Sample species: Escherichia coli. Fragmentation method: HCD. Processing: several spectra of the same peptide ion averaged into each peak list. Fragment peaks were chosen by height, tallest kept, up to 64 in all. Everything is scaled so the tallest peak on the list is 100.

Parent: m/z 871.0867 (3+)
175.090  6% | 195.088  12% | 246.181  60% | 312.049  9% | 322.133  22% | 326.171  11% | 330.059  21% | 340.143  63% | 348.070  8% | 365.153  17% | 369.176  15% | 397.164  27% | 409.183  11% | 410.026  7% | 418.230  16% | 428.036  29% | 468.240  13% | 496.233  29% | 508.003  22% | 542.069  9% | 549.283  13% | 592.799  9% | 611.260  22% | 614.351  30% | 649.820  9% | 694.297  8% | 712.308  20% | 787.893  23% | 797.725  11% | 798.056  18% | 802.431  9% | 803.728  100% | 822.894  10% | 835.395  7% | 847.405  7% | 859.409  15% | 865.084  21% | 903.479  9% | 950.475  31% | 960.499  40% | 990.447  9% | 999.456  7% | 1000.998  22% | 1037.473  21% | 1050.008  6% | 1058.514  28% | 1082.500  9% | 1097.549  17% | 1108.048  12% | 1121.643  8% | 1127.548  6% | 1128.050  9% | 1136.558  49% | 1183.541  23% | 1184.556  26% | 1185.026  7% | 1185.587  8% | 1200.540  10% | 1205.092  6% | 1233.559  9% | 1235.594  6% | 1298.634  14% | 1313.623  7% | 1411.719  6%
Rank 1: AMHGVDTPIDYLNSHGTSTPVGDVK (secure)
Elemental formula: C112H175N31O39S | Monoisotopic mass: 2610.2384 Da | Explained intensity: 78% | Backbone bonds with an ion: 18 of 24 | Organism: Escherichia coli | Order not shown by the fragments: P8-D10, S18-T19, P20-V21, G22-D23, V24-K25
Interpreted peaks:
- y2, 246.181
- y4, 418.230
- y6, 614.351
- y8, 802.431
- y9, 903.479
- y10, 960.499
- y11, 1097.549
- y11++, 549.283
- y12++, 592.799
- y13, 1298.634
- y13++, 649.820
- y14, 1411.719
- y15++, 787.893
- y18++, 950.475
- y19++, 1000.998
- y20++, 1058.514
- y21++, 1108.048
- y22++, 1136.558
- y23++, 1205.092
- y23+++, 803.728
- y24+++, 847.405
- b3, 340.143
- b4, 397.164
- b5, 496.233
- b6, 611.260
- b7, 712.308
- b10, 1037.473
- b11, 1200.540
- b12, 1313.623
- b19++, 999.456
- b23++, 1183.541
- y20-NH3++, 1050.008
- y22-H2O++, 1127.548
- y22-NH3++, 1128.050
- b3-H2O, 322.133
- b7-H2O, 694.297
- b19-H2O++, 990.447
- a2, 175.090
- a4, 369.176
- a5, 468.240
- prec-H2O+++, 865.084
- int HG, 195.088
- int PID, 326.171
- int HGVD, 409.183